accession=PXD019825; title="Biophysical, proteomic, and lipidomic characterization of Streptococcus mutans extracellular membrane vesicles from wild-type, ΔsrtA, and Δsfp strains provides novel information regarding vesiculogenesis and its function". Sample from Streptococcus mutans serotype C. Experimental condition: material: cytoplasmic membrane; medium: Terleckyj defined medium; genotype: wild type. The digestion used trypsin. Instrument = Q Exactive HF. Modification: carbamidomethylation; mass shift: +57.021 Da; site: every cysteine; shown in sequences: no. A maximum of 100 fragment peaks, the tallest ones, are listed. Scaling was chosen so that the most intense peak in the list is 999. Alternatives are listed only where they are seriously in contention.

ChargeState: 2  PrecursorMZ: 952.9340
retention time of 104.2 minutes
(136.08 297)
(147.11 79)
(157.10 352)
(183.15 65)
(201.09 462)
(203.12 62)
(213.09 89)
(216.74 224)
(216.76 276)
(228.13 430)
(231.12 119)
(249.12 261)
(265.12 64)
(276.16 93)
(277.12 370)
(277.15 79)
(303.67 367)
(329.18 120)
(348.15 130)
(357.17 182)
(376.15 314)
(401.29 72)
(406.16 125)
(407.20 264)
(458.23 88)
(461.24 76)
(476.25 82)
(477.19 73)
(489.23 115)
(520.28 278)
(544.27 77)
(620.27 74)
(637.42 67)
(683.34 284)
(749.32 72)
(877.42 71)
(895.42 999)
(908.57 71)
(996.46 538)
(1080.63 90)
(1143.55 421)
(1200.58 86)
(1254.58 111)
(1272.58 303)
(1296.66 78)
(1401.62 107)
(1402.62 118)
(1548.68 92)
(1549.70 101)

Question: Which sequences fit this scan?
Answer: GVAEFEEFTPDYLMEK
Probability: 99%

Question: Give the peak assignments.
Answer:
  147.11 y1
  276.16 y2
  407.20 y3
  520.28 y4
  683.34 y5
  895.42 y7
  996.46 y8
  1143.55 y9
  1272.58 y10
  1401.62 y11
  1548.68 y12
  157.10 b2
  228.13 b3
  357.17 b4
  877.42 y7-H2O
  1254.58 y10-H2O
  329.18 a4
  201.09 internal AE
  213.09 internal PD
  249.12 internal FT
  277.12 internal EF
  277.15 internal YL
  348.15 internal AEF
  376.15 internal PDY
  406.16 internal EFE
  489.23 internal PDYL
  620.27 internal PDYLM
  136.08 immonium Y
  1402.62 y11 13C

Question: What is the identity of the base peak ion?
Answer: The ion y7 accounts for m/z 895.42: the last 7 residues (PDYLMEK), charge 1+.

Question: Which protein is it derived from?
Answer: DNA polymerase I (polA, A0AAX1K1A8), residues 160 to 175.

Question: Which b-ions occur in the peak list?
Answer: b2, b3 and b4.

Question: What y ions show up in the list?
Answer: y1, y2, y3, y4, y5, y7, y8, y9, y10, y11 and y12.